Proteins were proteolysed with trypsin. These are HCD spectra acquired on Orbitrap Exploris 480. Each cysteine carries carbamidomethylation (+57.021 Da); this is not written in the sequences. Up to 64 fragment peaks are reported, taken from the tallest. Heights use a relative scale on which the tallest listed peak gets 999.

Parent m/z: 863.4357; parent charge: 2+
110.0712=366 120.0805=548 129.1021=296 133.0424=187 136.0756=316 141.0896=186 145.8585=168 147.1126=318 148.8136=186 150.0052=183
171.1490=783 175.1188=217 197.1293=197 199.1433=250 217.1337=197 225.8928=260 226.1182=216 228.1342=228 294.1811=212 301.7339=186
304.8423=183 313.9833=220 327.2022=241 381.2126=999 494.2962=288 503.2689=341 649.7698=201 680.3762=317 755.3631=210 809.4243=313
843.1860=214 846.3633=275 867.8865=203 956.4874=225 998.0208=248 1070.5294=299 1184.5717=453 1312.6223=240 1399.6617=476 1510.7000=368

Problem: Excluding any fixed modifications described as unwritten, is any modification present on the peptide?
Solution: No, none.

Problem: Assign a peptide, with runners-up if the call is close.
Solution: VVQSQNNFEWISFK
Confidence: 99%
Runners-up: -

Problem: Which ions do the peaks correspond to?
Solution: 120.0805 F immonium, 129.1021 y1-18, 147.1126 y1, 171.1490 a2, 199.1433 b2, 228.1342 int(VQ), 294.1811 y2, 327.2022 b3, 381.2126 y3, 494.2962 y4, 680.3762 y5, 755.3631 y12-18^2+, 809.4243 y6, 956.4874 y7, 1070.5294 y8, 1184.5717 y9, 1312.6223 y10, 1399.6617 y11, 1510.7000 y12-17

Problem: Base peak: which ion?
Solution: The ion y3 accounts for m/z 381.2126: the last 3 residues (SFK), charge 1+.

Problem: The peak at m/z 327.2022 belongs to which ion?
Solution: The signal at m/z 327.2022 is annotated b3: the first 3 residues (VVQ), charge 1+.

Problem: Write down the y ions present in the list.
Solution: y1, y2, y3, y4, y5, y6, y7, y8, y9, y10 and y11.

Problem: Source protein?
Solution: 11S globulin (HID58_080710, A0ABQ7Y5M9, Brassica napus), residues 557 to 570 (other genes whose proteins hold it: 3).